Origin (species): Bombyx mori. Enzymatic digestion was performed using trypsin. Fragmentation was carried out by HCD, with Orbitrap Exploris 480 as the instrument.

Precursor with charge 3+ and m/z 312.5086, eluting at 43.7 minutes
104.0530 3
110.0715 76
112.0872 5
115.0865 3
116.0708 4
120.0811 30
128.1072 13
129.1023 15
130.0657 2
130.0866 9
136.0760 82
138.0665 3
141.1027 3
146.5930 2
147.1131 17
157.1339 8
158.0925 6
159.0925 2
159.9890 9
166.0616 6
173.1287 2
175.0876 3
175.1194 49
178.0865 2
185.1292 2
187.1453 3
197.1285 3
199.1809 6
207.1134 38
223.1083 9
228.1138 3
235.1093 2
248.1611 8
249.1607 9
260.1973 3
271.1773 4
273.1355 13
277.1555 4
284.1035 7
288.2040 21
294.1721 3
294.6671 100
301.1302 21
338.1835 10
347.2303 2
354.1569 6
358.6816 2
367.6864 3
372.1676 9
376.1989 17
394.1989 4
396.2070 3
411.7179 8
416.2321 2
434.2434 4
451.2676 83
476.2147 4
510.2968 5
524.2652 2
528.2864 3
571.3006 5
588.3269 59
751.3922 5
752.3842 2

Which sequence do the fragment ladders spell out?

From precursor m/z 312.5086 and charge 3+, the neutral mass comes to 934.504 Da.

y series | from C-terminus | start H2O + H+ (19.018):
y1 175.1194: +156.1016 = R
y2 288.2040: +113.0846 = L/I
y3 451.2676: +163.0636 = Y
y4 588.3269: +137.0593 = H
y5 751.3922: +163.0653 = Y
Spacing between the final y ion and MH+: 184.12 = a gap that fits A + L/I (order open)

From these steps alone: <gap 184.12>YHYLR. I and L are not distinguished.

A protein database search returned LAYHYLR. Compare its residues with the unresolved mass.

Gap 184.12 -> LA (184.121)
Whole peptide: calculated 934.502 Da, measured 934.504.

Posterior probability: 99%
Annotated peaks: 294.6671 -> y4²⁺, 451.2676 -> y3, 136.0760 -> Y immonium, 110.0715 -> H immonium, 588.3269 -> y4, 175.1194 -> y1, 207.1134 -> int. AY-CO, 301.1302 -> int. YH, 288.2040 -> y2, 376.1989 -> y5²⁺, 273.1355 -> int. YH-CO, 249.1607 -> int. YL-CO, 372.1676 -> int. AYH, 411.7179 -> y6²⁺, 157.1339 -> a2, 158.0925 -> y1-NH3, 751.3922 -> y5, 571.3006 -> y4-NH3, 112.0872 -> R-NH3 immonium, 271.1773 -> y2-NH3, 277.1555 -> int. YL, 434.2434 -> y3-NH3, 367.6864 -> y5-NH3²⁺, 185.1292 -> b2, 235.1093 -> int. AY